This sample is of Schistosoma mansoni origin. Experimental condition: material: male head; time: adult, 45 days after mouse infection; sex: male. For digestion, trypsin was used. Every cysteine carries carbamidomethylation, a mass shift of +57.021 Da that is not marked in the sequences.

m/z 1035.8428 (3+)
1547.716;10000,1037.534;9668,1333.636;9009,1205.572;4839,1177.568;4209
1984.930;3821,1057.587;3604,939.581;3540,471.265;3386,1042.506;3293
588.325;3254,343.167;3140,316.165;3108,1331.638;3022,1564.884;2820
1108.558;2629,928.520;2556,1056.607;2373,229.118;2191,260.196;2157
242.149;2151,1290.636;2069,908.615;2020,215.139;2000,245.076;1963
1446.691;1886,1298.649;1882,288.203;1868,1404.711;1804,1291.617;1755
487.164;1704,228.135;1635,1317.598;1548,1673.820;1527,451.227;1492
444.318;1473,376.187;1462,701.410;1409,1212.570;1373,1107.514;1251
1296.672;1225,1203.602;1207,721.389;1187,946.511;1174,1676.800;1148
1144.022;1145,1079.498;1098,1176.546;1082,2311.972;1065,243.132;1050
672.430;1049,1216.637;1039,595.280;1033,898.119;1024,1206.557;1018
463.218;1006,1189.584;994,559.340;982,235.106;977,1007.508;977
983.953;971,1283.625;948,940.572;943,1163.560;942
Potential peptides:
  RGEKPTMQNYQVDLNDCGPMVLDALIK | 0.99
Mods: only the fixed ones
Formula: C132H217N37O43S3
Precursor mass error: -0.9 ppm
Matched intensity: 35%
Protein's organism: Schistosoma mansoni
Order not fixed by the main ion series: R1-G2, P5-N9, L14-D16, G18-V21, A24-L25, I26-K27
Matched peaks: 1547.716 [b13] | 1333.636 [b11] | 1205.572 [b10] | 1177.568 [a10] | 471.265 [b4] | 1042.506 [b9] | 343.167 [b3] | 1056.607 [y10] | 260.196 [y2] | 1446.691 [y25++] | 1673.820 [y15] | 444.318 [y4] | 672.430 [y6] | 1216.637 [y11] | 559.340 [y5]